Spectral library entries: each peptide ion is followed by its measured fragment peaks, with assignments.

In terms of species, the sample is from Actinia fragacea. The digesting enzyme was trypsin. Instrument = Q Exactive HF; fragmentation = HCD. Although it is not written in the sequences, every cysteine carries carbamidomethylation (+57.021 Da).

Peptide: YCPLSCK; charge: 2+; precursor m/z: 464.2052
101.071 3
102.055 4
104.053 4
105.066 2
110.071 9
112.050 4
115.086 4
116.070 2
119.049 2
120.080 9
129.102 24 y1-H2O
130.086 10 y1-NH3
133.042 6 C(cam) immonium
136.061 14
136.075 100 Y immonium
143.081 3
143.117 3
147.112 15 y1
157.133 5
164.070 3
175.118 5
181.096 85
183.148 7 internal PL-CO
185.091 3
189.086 4
200.139 3
201.122 10 internal LS
204.133 2
207.112 13
211.143 6 internal PL
213.032 3
213.086 3
218.080 2
228.134 2
244.164 2
248.068 6 internal SC
266.079 2
289.132 2 y2-H2O
291.165 2
296.105 10 a2
298.175 6 internal PLS
302.658 7 y5 2+
307.073 11
307.142 23 y2
324.099 16 b2
331.196 6
371.173 2 internal CPL
373.668 2 y6-H2O 2+
376.162 2 y3-H2O
382.672 3 y6 2+
394.173 39 y3
429.238 3
430.208 3
436.300 3
440.194 3
458.204 7 internal CPLS
476.214 5
507.257 12 y4
586.299 7 y5-H2O
588.333 3
604.308 91 y5
699.375 2
700.292 3
764.335 5 y6
Certainty: almost certain, 99%

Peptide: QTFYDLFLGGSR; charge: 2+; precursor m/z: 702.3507
101.071 16 a1
102.055 8
120.080 92 F immonium
129.065 8
129.102 11
130.086 7
136.075 77 Y immonium
140.070 22
147.113 10
159.091 10
171.112 10 internal LG
175.118 12 y1
175.702 7
184.107 30
185.092 23
194.092 10
195.076 10
201.123 13 internal DL-CO
202.118 19 a2
212.102 52 b2-H2O
213.086 15 b2-NH3
228.134 13 internal LGG
229.118 22 internal DL
230.113 25 b2
230.141 8
233.164 9
243.133 7
246.143 9
279.097 19 internal YD
303.789 17
312.156 7
314.149 14
319.170 19 y3
341.158 14
342.143 21
342.200 37
343.203 53
359.168 26 b3-H2O
360.152 7 b3-NH3
364.732 8
376.192 79 y4
377.179 12 b3
426.165 29 internal FYD
428.296 9
457.288 11
489.276 51 y5
494.240 7
523.215 9 b4-NH3
559.305 7
572.317 13
618.362 9
636.342 96 y6
637.256 20 b5-H2O
638.242 30 b5-NH3
684.336 19
693.341 43 p-H2O 2+
749.427 91 y7
751.329 9 b6-NH3
864.453 100 y8
919.521 18
1027.516 78 y9
1135.593 24
1174.586 92 y10
1275.624 20 y11
Certainty: almost certain, 99%

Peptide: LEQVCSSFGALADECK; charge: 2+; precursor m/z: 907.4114
101.071 55 Q immonium
110.072 8
126.056 8
129.103 24 y1-H2O
133.043 22 C(cam) immonium
136.076 18
147.113 20 y1
159.092 24
175.119 18
183.113 8
200.140 25 internal QV-CO
201.123 9
215.139 27 a2
225.099 8
228.135 22 internal QV
230.078 10
243.109 10
243.134 39 b2
244.093 12
258.109 16 internal EQ
287.134 8
301.114 10
303.783 13
303.803 12
307.144 17 y2
331.125 11
343.161 14
368.191 8
371.138 12
371.193 100 b3
385.174 8
418.174 9 y3-H2O
436.187 9 y3
442.265 8 a4
453.245 9
470.260 16 b4
500.210 8
515.329 11
551.212 34 y4
622.250 36 y5
628.341 12
735.331 23 y6
777.339 13 y14-H2O 2+
802.445 28
806.369 16 y7
834.854 10
863.394 36 y8
915.524 37
940.990 8
1010.455 23 y9
1014.590 18
1097.495 30 y10
1115.638 30
1166.513 8 y11-H2O
1184.522 54 y11
1202.672 55
1273.708 58
1313.598 10
1314.602 16
1344.553 64 y12
1401.762 23
1427.679 12
1443.620 29 y13
1571.665 10 y14
Certainty: almost certain, 99%

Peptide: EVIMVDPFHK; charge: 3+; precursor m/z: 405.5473
102.055 8 a1
104.053 40 M immonium
110.072 32 H immonium
120.081 39 F immonium
129.103 28 y1-H2O
130.086 10 y1-NH3
136.076 10
138.091 6
143.118 4
147.113 18 y1
156.077 8
156.102 5
158.100 14
169.097 4
169.134 42
173.129 79
183.104 5
183.113 91
185.165 5
187.108 7 internal VD-CO
194.081 6
201.124 49 a2
203.121 58 internal MV-CO
204.135 9
211.108 11 b2-H2O
215.103 11 internal VD
217.137 51 internal IM-CO
229.119 11 b2
231.116 13 internal MV
233.165 5
245.132 20 internal IM
255.645 9
264.650 22 y4 2+
266.161 18 y2-H2O
276.134 10
284.172 44 y2
285.135 10 internal FH
303.797 4
324.192 13 b3-H2O
333.192 17
342.203 10 b3
346.143 9 internal MVD
348.689 20
351.202 5
371.698 6 y6 2+
382.187 15 internal PFH
400.197 9
431.240 14 y3
437.217 5 y7 2+
441.224 6
452.250 5
473.307 6
510.282 8 y4-H2O
528.293 100 y4
596.282 5
599.316 8
604.330 4
608.319 8
609.319 28
625.308 4 y5-H2O
643.319 35 y5
696.366 9
742.388 37 y6
873.428 12 y7
Certainty: almost certain, 99%

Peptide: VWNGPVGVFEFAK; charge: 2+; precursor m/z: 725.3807
101.071 14
110.071 18
120.080 91 F immonium
127.086 84
129.102 27 y1-H2O
130.049 12
130.065 21
130.086 24 y1-NH3
132.080 25
136.075 53
143.117 13
147.076 44
147.112 43 y1
159.091 48 W immonium
169.133 17 internal PV-CO
173.091 18
175.118 14
187.086 37
187.143 20
197.129 14 internal PV
201.122 37 y2-NH3
212.102 12
215.138 21
218.148 18 y2
226.117 12
229.117 52
243.132 12
252.096 14
258.159 49 a2
274.117 21
277.117 13 internal FE
284.102 20
286.154 66 b2
290.184 13
294.143 40
301.129 16 internal WN
302.112 100
303.778 18
311.169 13 internal GPVG
312.153 20
318.179 20
330.164 19
365.216 18 y3
433.152 23
457.216 13 b4
494.256 12 y4
497.272 12 y9 2+
507.256 11
635.392 11
641.323 32 y5
797.414 53 y7
843.436 12
874.490 12
892.507 15
896.482 15 y8
903.484 16
993.540 42 y9
1005.602 15
1006.589 21
1016.568 13
1050.559 50 y10
1163.638 12
1164.601 84 y11
1220.722 14
Certainty: almost certain, 99%

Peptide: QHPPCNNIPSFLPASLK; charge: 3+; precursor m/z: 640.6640
110.071 10 H immonium
120.080 31 F immonium
129.102 10 y1-H2O
130.086 7 y1-NH3
133.043 10 C(cam) immonium
136.075 14
147.112 16 y1
157.097 6 internal PS-CO
185.091 10 internal PS
217.132 13
230.095 6 internal PC-CO
235.143 5
245.127 7
248.113 10 b2-H2O
249.097 16 b2-NH3
256.128 6 internal PAS
258.090 12 internal PC
260.196 7 y2
266.123 5 b2
314.149 9 internal PSF-H2O
332.159 13 internal PSF
347.228 7 y3
393.652 7
405.156 9
407.649 9
415.668 5 b7-H2O 2+
416.162 15 b7-NH3 2+
417.248 9
424.675 15 b7 2+
445.242 9 internal IPSF
450.195 7
458.705 9
469.184 5 internal PPCN
480.279 23 y9 2+
485.306 20
486.211 6
515.316 71 y5
518.739 6
566.200 8
567.266 50
583.227 36 internal PPCNN
614.347 8
620.256 6 b5
628.398 10 y6
668.315 11
696.309 15 internal PPCNNI
700.360 5
707.436 5
729.373 13
734.301 9 b6
775.469 12 y7
796.294 6
830.331 17 b7-H2O
831.318 28 b7-NH3
832.453 5
848.342 22 b7
862.500 19 y8
864.355 7
876.440 19
941.540 5 y9-H2O
944.407 6 b8-NH3
959.551 100 y9
961.425 6 b8
1036.472 26
Certainty: almost certain, 99%